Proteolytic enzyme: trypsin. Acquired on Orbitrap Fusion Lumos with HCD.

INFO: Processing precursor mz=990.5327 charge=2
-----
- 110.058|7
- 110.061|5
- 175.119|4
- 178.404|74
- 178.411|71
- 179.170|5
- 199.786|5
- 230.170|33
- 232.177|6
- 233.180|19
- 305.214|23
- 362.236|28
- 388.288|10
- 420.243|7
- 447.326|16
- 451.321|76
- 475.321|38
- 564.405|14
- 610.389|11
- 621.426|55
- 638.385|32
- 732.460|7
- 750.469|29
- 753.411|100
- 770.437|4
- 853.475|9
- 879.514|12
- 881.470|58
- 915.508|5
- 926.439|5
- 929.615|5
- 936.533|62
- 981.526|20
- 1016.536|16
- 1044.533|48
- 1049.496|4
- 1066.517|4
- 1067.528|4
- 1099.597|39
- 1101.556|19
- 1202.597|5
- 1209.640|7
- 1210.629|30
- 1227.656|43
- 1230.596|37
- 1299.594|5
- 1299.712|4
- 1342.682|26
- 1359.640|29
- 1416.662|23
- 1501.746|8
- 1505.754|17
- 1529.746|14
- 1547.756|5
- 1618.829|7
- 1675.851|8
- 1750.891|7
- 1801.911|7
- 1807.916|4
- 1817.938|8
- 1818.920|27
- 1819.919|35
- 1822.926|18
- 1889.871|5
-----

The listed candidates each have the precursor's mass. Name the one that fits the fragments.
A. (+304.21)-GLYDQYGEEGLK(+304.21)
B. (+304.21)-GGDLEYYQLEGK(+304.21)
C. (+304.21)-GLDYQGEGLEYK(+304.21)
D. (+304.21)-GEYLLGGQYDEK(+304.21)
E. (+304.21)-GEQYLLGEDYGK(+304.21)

A, (+304.21)-GLYDQYGEEGLK(+304.21).

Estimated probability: 99%
Peaks accounted for: y1 +K(+304.21) at 451.321; y2 +L at 564.405; y3 +G at 621.426; y4 +E at 750.469; y5 +E at 879.514; y6 +G at 936.533; y7 +Y at 1099.597; y8 +Q at 1227.656; y9 +D at 1342.682; y10 +Y at 1505.754; y11 +L at 1618.829; b1 +(+304.21)-G at 362.236; b2 +L at 475.321; b3 +Y at 638.385; b4 +D at 753.411; b5 +Q at 881.470; b6 +Y at 1044.533; b7 +G at 1101.556; b8 +E at 1230.596; b9 +E at 1359.640; b10 +G at 1416.662; b11 +L at 1529.746; y4-H2O at 732.460; y8-H2O at 1209.640; y8-NH3 at 1210.629; a2 at 447.326; a3 at 610.389; a5 at 853.475; a6 at 1016.536; a8 at 1202.597; a11 at 1501.746; parent-H2O²⁺ at 981.526; tag ion at 305.214